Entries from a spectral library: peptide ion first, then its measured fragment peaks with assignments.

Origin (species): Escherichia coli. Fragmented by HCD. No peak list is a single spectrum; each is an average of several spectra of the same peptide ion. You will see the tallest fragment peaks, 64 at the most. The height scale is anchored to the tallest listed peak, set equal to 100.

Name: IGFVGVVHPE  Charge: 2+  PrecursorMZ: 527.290
171.1127 -> 23 <b2>
175.1190 -> 4
177.1020 -> 7 <internal GF-CO>
183.1497 -> 2
197.1289 -> 2
201.1230 -> 2
205.0970 -> 7 <internal GF>
209.1405 -> 4 <internal VH-CO>
219.1492 -> 41 <internal FV-CO>
225.1597 -> 2
235.1207 -> 5 <internal HP>
237.1344 -> 10 <internal VH>
245.1131 -> 33 <y2>
247.1438 -> 11 <internal FV>
249.1344 -> 2
259.1440 -> 2
261.1260 -> 3
273.1595 -> 14
276.1706 -> 2
282.1443 -> 4
283.1471 -> 5
286.1792 -> 2
300.1201 -> 2
301.1215 -> 4
312.0488 -> 4
318.1810 -> 45 <b3>
329.1498 -> 2
330.0595 -> 2
336.2040 -> 5 <internal VVH>
344.1614 -> 3
346.1499 -> 3
348.2023 -> 3
361.1870 -> 5 <internal GFVG>
362.1736 -> 2
364.1612 -> 10 <y3-H2O>
365.2291 -> 17
372.2271 -> 2
374.2119 -> 2
382.1718 -> 34 <y3>
386.2112 -> 2
389.2547 -> 11
393.2242 -> 53 <internal GVVH>
403.2326 -> 2 <internal FVGV>
414.2060 -> 4
428.0367 -> 4
447.2724 -> 2
460.2563 -> 6
464.2981 -> 9
481.2404 -> 12 <y4>
482.1666 -> 4
492.2929 -> 24
508.0047 -> 2
559.3239 -> 5
580.3093 -> 7 <y5>
599.1971 -> 2
611.3644 -> 4
637.3303 -> 100 <y6>
639.3599 -> 7
668.3888 -> 7
696.3831 -> 24
736.3983 -> 40 <y7>
772.3242 -> 4
883.4662 -> 14 <y8>
940.4886 -> 51 <y9>
How sure: firm

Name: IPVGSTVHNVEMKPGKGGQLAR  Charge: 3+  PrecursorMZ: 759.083
169.1354 -> 16 <internal PV-CO>
175.1210 -> 15 <y1>
183.1511 -> 15 <a2>
187.1459 -> 6
197.1307 -> 8 <internal PV>
211.1459 -> 23 <b2>
212.1060 -> 7
230.1158 -> 14
258.1110 -> 8
260.1450 -> 8 <internal MK>
302.0657 -> 10
314.1744 -> 7
442.2636 -> 28 <y9^2>
506.3124 -> 8 <y10^2>
510.7659 -> 7
567.3079 -> 9 <b11^2>
601.3505 -> 13 <y6>
656.0252 -> 14 <y19^3>
666.6839 -> 9
688.0173 -> 11
689.0432 -> 12 <y20^3>
715.7240 -> 11
721.3943 -> 100 <y21^3>
727.8707 -> 11
738.0675 -> 10
742.9139 -> 9 <y14^2>
750.3953 -> 8
753.0751 -> 8
753.4052 -> 14 <parent-NH3^3>
754.0575 -> 7
786.4691 -> 7 <y8>
811.4407 -> 22 <y15^2>
816.9314 -> 10
836.4225 -> 9
836.9232 -> 27
860.9799 -> 7 <y16^2>
883.5168 -> 84 <y9>
911.5017 -> 8 <y17^2>
935.4732 -> 18
955.0253 -> 9 <y18^2>
955.5112 -> 8 <y18^2 isotope>
967.4725 -> 22
975.0198 -> 8 <y19-NH3^2>
983.5267 -> 44 <y19^2>
999.5254 -> 10
1011.6156 -> 7 <y10>
1014.0200 -> 12
1014.5092 -> 9
1033.0627 -> 37 <y20^2>
1081.5917 -> 13 <y21^2>
1121.6010 -> 9
1133.6116 -> 10 <b11>
1142.6650 -> 6 <y11>
1264.6628 -> 7 <b12>
1271.7065 -> 8 <y12>
How sure: firm

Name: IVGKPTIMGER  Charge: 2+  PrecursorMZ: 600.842
84.0450 -> 6 <imm. E-H2O>
84.0814 -> 16 <imm. K-NH3>
86.0970 -> 48 <imm. L/I>
89.2655 -> 4
100.1126 -> 7
101.0714 -> 5
102.0554 -> 12 <imm. E>
104.0530 -> 3 <imm. M>
110.0711 -> 6
124.4401 -> 10
124.4567 -> 7
124.4723 -> 11
124.4801 -> 6
124.4877 -> 9
124.4982 -> 7
124.5248 -> 8
129.1019 -> 65
130.0861 -> 4
136.0752 -> 4
147.1123 -> 10
155.0815 -> 8
157.1327 -> 5
171.1120 -> 3
173.0922 -> 33
175.1184 -> 11 <y1>
185.1642 -> 39 <a2>
186.0879 -> 4
186.1231 -> 79
199.1071 -> 3
201.0871 -> 55
211.1439 -> 7
213.1590 -> 12 <b2>
214.1546 -> 3
227.1025 -> 5
229.1545 -> 10
254.1491 -> 4
257.1494 -> 3
259.0926 -> 5
270.1800 -> 3 <b3>
285.1910 -> 8 <internal VGK>
301.7870 -> 13
302.1346 -> 3
330.1295 -> 34
373.2084 -> 26
402.2061 -> 5 <y7^2>
457.2295 -> 4
470.2242 -> 4
487.2519 -> 4
492.2228 -> 4 <y4>
544.2982 -> 3 <y10^2>
556.3276 -> 4
572.3606 -> 4
574.2838 -> 11
582.3428 -> 4
583.3126 -> 3
605.3050 -> 3 <y5>
645.3200 -> 25
706.3518 -> 5 <y6>
744.3885 -> 32
803.4054 -> 100 <y7>
856.4514 -> 3
871.4921 -> 8
988.5210 -> 26 <y9>
1000.5343 -> 6
How sure: firm

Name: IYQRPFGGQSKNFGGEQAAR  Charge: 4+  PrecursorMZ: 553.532
157.1336 -> 8
173.1286 -> 17
175.1192 -> 20 <y1>
183.1132 -> 18
185.1652 -> 8
191.1181 -> 26
201.1236 -> 39
213.0871 -> 7
216.1341 -> 7
219.1134 -> 8
229.1177 -> 23
244.0929 -> 17 <internal GGE>
246.1569 -> 6 <y2>
249.1602 -> 26 <a2>
257.1613 -> 7
258.1448 -> 14
275.1708 -> 7
317.1915 -> 7 <y3>
393.7090 -> 26
445.2556 -> 11 <y4>
448.2301 -> 9 <internal YQR>
474.1946 -> 11
477.9009 -> 100
480.7460 -> 7
485.3101 -> 7
542.2711 -> 6
558.7721 -> 6
560.3175 -> 7
565.2677 -> 8
579.2664 -> 17
607.2608 -> 69
610.3081 -> 37
623.8059 -> 8
631.3162 -> 13 <y6>
639.9837 -> 14
643.2938 -> 17
644.8199 -> 7
645.6582 -> 20 <y18^3>
658.3154 -> 25
667.8211 -> 83
674.3905 -> 7
688.3381 -> 45 <y7>
694.3391 -> 17
700.0130 -> 35 <y19^3>
707.3406 -> 15
716.3471 -> 94
720.3440 -> 59
771.3867 -> 6
773.3367 -> 7
786.4108 -> 52
806.3922 -> 6
826.4042 -> 8
835.4073 -> 46 <y8>
857.4514 -> 10
875.4520 -> 6
934.4531 -> 8
949.4500 -> 43 <y9>
1021.4883 -> 7
1060.4725 -> 7
1086.5164 -> 7
1087.5063 -> 6
1157.5273 -> 8
1188.5361 -> 6
1334.6342 -> 8
How sure: firm

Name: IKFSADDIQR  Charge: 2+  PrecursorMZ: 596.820
84.0450 -> 1 <imm. Q-NH3>
84.0813 -> 12 <imm. K-NH3>
86.0969 -> 15 <imm. L/I>
89.3766 -> 1
101.0713 -> 1 <imm. Q>
102.0553 -> 1
105.7100 -> 1
105.7180 -> 3
110.0715 -> 2
120.0809 -> 4 <imm. F>
129.0657 -> 1
129.1023 -> 100
130.0863 -> 2
136.0756 -> 4
143.1178 -> 8
147.1127 -> 3
171.1126 -> 9
175.1188 -> 5 <y1>
181.0970 -> 2
197.1647 -> 2
199.1075 -> 4
207.1127 -> 3 <internal FS-CO>
225.1595 -> 2 <b2-NH3>
231.1490 -> 1
235.1073 -> 1 <internal FS>
242.1859 -> 12 <b2>
252.1338 -> 1
276.1707 -> 1 <internal KF>
286.1522 -> 2 <y2-NH3>
303.1770 -> 1 <y2>
304.1650 -> 6
307.1431 -> 7
371.2440 -> 1 <b3-H2O>
385.1711 -> 3
389.1479 -> 1
389.2541 -> 6 <b3>
391.1976 -> 2
416.2613 -> 7 <y3>
422.1696 -> 3
497.3207 -> 1
531.2867 -> 7 <y4>
531.7656 -> 2 <y9-NH3^2>
535.2546 -> 2
540.2771 -> 16 <y9^2>
646.3148 -> 4 <y5>
695.2840 -> 3
717.3512 -> 6 <y6>
804.3835 -> 24 <y7>
808.3677 -> 2
923.3930 -> 2
933.4433 -> 2 <y8-H2O>
951.4517 -> 61 <y8>
994.4310 -> 5
1079.5455 -> 2 <y9>
1095.4801 -> 5
How sure: firm